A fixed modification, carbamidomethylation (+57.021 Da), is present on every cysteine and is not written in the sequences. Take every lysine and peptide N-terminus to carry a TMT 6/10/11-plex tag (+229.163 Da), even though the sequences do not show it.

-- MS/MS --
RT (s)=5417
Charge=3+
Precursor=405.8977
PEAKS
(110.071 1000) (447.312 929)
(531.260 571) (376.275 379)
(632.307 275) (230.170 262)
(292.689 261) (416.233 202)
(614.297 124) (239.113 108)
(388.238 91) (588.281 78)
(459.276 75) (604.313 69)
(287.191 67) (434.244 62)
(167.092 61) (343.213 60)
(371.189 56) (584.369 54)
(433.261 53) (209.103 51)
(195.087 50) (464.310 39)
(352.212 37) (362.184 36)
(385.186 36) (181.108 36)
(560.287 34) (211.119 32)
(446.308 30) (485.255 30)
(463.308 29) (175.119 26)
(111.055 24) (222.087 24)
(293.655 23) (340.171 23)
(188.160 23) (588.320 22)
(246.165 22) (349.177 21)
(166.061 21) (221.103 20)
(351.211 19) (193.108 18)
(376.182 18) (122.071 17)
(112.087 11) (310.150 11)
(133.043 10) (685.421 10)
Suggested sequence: GEN(deam)THAK, probability 0.98
Calculated monoisotopic mass: 1214.6661 Da
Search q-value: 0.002
Species: Chlamydomonas reinhardtii
Stretches of unproven order: none
Peak labels:
m/z 376.275: y1 +K
m/z 447.312: y2 +A
m/z 584.369: y3 +H
m/z 292.689: y3^2
m/z 685.421: y4 +T
m/z 343.213: y4^2
m/z 287.191: b1 +G
m/z 416.233: b2 +E
m/z 531.260: b3 +N(deam)
m/z 632.307: b4 +T
m/z 385.186: b5^2 +H
m/z 614.297: b4-18
m/z 376.182: b5-18^2
m/z 388.238: a2
m/z 604.313: a4
m/z 181.108: internal HA-28
m/z 209.103: internal HA
m/z 211.119: internal TH-28
m/z 221.103: internal TH-18
m/z 239.113: internal TH
m/z 310.150: internal THA
m/z 110.071: imm. H
m/z 230.170: tag ion

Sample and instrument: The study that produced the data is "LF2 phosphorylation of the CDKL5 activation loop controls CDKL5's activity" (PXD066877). Species of origin: Chlamydomonas reinhardtii. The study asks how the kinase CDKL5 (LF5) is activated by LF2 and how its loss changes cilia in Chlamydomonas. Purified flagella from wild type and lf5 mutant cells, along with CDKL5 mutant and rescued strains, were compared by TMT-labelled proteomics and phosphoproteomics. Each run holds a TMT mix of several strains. Recorded for this sample: method: TMT 6-plex, Q Exactive Plus. Protease for the digest: trypsin. Fragmentation was carried out by HCD.